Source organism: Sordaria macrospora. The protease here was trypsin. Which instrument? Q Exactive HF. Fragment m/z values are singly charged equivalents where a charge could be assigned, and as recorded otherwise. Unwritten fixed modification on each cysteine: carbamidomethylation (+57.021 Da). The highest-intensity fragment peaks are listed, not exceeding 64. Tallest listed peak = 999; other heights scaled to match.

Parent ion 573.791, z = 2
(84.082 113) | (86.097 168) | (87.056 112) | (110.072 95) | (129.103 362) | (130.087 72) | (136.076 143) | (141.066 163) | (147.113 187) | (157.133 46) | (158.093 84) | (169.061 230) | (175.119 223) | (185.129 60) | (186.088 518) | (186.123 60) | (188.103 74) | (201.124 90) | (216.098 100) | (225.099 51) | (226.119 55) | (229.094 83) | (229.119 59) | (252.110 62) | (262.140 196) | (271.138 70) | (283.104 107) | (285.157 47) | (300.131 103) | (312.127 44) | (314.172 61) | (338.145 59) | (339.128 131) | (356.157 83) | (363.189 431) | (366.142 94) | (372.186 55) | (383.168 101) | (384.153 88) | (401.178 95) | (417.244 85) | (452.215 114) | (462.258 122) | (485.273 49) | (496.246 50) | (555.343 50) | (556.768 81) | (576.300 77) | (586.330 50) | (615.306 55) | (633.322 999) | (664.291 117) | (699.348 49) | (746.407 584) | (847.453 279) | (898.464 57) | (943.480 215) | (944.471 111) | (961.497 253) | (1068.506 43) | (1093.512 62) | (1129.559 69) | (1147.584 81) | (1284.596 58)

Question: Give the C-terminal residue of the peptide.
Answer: Lysine, K.

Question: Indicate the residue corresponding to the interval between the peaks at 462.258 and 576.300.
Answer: A gap of 114.042 fits asparagine (N), residue mass 114.043.

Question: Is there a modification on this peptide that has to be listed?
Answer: No, there is none to report.

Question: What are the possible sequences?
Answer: ANNTLGNVTDK
Certainty: confident

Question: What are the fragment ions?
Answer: 633.322 [y6], 746.407 [y7], 186.088 [b2], 363.189 [y3], 129.103 [y1-H2O], 847.453 [y8], 961.497 [y9], 169.061 [b2-NH3], 943.480 [y9-H2O], 262.140 [y2], 147.113 [y1], 86.097 [imm(L/I)], 462.258 [y4], 84.082 [imm(K-NH3)], 87.056 [imm(N)], 944.471 [y9-NH3], 283.104 [b3-NH3], 300.131 [b3], 383.168 [b4-H2O], 216.098 [NT internal], 401.178 [b4], 201.124 [VT internal], 384.153 [b4-NH3], 158.093 [a2], 229.094 [NN internal], 576.300 [y5], 188.103 [NT-CO internal], 130.087 [y1-NH3], 615.306 [y6-H2O], 372.186 [GNVT internal], 285.157 [LGN internal]

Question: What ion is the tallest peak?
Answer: m/z 633.322 is y6: the last 6 residues (GNVTDK), charge 1+.

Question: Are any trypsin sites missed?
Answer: Count: 0.